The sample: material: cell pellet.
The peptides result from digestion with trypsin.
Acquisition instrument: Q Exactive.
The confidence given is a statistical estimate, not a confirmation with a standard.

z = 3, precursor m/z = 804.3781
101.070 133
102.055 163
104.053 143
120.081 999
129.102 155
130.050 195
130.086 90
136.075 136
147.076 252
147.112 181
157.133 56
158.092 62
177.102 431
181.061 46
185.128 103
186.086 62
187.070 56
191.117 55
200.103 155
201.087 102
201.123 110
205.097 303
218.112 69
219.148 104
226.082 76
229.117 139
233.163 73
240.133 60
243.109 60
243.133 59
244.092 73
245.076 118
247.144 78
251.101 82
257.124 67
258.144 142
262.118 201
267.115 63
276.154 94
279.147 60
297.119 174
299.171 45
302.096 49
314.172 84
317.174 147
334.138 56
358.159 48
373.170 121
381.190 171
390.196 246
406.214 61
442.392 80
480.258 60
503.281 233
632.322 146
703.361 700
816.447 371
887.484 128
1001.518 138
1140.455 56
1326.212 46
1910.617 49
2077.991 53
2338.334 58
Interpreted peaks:
| m/z | ion |
|---|---|
| 147.112 | y1 |
| 276.154 | y2 |
| 390.196 | y3 |
| 503.281 | y4 |
| 632.322 | y5 |
| 703.361 | y6 |
| 816.447 | y7 |
| 887.484 | y8 |
| 1001.518 | y9 |
| 205.097 | b2 |
| 262.118 | b3 |
| 1140.455 | b11 |
| 129.102 | y1-H2O |
| 130.086 | y1-NH3 |
| 258.144 | y2-H2O |
| 373.170 | y3-NH3 |
| 177.102 | a2 |
| 157.133 | int AI-CO |
| 158.092 | int NA-CO |
| 185.128 | int AI |
| 186.086 | int NA |
| 187.070 | int AD |
| 200.103 | int AQ |
| 201.087 | int AE |
| 201.123 | int VE-CO |
| 219.148 | int FV-CO |
| 226.082 | int NE-H2O |
| 229.117 | int VE |
| 243.109 | int QN |
| 243.133 | int EL |
| 244.092 | int NE |
| 245.076 | int DE |
| 247.144 | int FV |
| 299.171 | int NAI |
| 302.096 | int DEG |
| 314.172 | int IAE |
| 101.070 | Imm-Q |
| 102.055 | Imm-E |
| 104.053 | Imm-M |
| 120.081 | Imm-F |
Candidate peptides: {"GFGFVEMADEGAAQNAIAELNEK": 0.99}
Precursor mass error: +0.6 ppm | Explained intensity: 76% | Bonds covered: 12 of 22 | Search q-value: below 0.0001 | Neutral mass: 2410.112 Da